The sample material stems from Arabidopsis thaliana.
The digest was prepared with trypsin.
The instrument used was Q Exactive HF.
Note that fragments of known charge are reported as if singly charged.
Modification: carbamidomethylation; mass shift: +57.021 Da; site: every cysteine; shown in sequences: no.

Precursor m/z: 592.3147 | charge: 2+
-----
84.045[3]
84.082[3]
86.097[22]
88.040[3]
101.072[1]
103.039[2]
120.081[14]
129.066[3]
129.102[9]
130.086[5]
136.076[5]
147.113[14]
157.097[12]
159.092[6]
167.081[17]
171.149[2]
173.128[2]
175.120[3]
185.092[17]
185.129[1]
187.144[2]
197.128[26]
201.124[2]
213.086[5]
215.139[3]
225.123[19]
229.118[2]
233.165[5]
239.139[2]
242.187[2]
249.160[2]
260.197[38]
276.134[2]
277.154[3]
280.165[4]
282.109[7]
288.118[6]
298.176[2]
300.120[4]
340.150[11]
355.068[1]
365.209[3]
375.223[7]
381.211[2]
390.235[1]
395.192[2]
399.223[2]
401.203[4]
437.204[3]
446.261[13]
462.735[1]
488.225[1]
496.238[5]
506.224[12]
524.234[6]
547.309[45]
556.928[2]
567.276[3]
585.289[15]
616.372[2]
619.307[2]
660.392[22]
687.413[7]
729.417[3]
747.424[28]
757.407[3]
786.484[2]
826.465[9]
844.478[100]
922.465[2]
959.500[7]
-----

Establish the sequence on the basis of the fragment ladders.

The precursor is at m/z 592.3147, its charge is 2+, and its neutral mass is 1182.615 Da.

y series (read from the C-terminus; start 19.018, water plus a proton):
y1 147.113: +128.095 = K
y2 260.197: +113.084 = L/I
y3 375.223: +115.026 = D
y4 446.261: +71.038 = A
y5 547.309: +101.048 = T
y6 660.392: +113.083 = L/I
y7 747.424: +87.032 = S
y8 844.478: +97.054 = P
y9 959.500: +115.022 = D
Gap between the last y ion and the whole peptide (MH+): 224.12 = a gap, not read here

Beginning at a proton (1.007), read the b ions from the N-terminus:
b ion 225.123: +224.116 = a gap, not read here
b ion 340.150: +115.027 = D
b ion 437.204: +97.054 = P
b ion 524.234: +87.030 = S

Reading, N- to C-terminus: [gap 224.116]DPSLTADLK (unresolved stretches are given as masses). I and L are not distinguished.

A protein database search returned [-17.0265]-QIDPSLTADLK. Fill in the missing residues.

[-17.0265]-QI accounts for the 224.116 gap (calc. 224.116).
The whole peptide comes to 1182.613 Da, against 1182.615 measured.

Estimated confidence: secure
Peak annotations:
147.113	y1
260.197	y2
375.223	y3
446.261	y4
547.309	y5
660.392	y6
747.424	y7
844.478	y8
959.500	y9
225.123	b2
340.150	b3
437.204	b4
524.234	b5
129.102	y1-18
130.086	y1-17
242.187	y2-18
729.417	y7-18
365.209	y7-18(2+)
826.465	y8-18
506.224	b5-18
619.307	b6-18
84.045	a1
197.128	a2
496.238	a5
157.097	PS-28 internal
167.081	PS-18 internal
173.128	SL-28 internal
185.092	PS internal
187.144	LT-28 internal
201.124	SL internal
213.086	DP internal
215.139	LT internal
229.118	ID internal
280.165	PSL-18 internal
282.109	DPS-18 internal
288.118	TAD internal
298.176	PSL internal
300.120	DPS internal
399.223	PSLT internal
401.203	LTAD internal
585.289	PSLTAD internal
84.082	immonium K-17
86.097	immonium L/I
88.040	immonium D
101.072	immonium Q